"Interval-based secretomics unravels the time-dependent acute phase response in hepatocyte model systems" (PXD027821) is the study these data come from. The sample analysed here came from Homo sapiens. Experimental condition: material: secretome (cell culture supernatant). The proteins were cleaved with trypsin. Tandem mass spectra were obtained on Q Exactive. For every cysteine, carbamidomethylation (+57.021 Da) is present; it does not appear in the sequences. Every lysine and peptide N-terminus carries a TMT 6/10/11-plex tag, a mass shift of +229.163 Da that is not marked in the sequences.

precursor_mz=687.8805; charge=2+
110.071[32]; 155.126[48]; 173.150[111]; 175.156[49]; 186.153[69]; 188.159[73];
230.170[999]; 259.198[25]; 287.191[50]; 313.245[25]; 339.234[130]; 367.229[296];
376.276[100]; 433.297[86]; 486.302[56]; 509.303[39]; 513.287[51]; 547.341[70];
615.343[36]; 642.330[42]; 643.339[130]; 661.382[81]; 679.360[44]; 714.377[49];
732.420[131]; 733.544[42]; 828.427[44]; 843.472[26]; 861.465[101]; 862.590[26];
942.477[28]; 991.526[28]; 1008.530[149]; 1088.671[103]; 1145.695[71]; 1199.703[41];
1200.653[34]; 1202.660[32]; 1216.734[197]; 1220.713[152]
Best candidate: HFEANNGK - 0.99
Formula: C55[13C]8H97N15[15N]2O17
Calculated monoisotopic mass: 1373.7457 Da
Bond coverage: 7 of 7
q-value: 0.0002
Source protein: Leucine--tRNA ligase, cytoplasmic (LARS1, Q9P2J5)
Organism: Homo sapiens
Precursor neutral mass: 1373.746 Da
Order not fixed by the main ion series: none
Labelled peaks:
- 230.170: tag ion
- 367.229: b1
- 1008.530: y7
- 732.420: y5
- 339.234: a1
- 643.339: b3
- 861.465: y6
- 376.276: y1
- 433.297: y2
- 661.382: y4
- 547.341: y3
- 486.302: a2
- 714.377: b4
- 828.427: b5
- 679.360: precursor-NH3^2
- 615.343: a3
- 110.071: Imm-H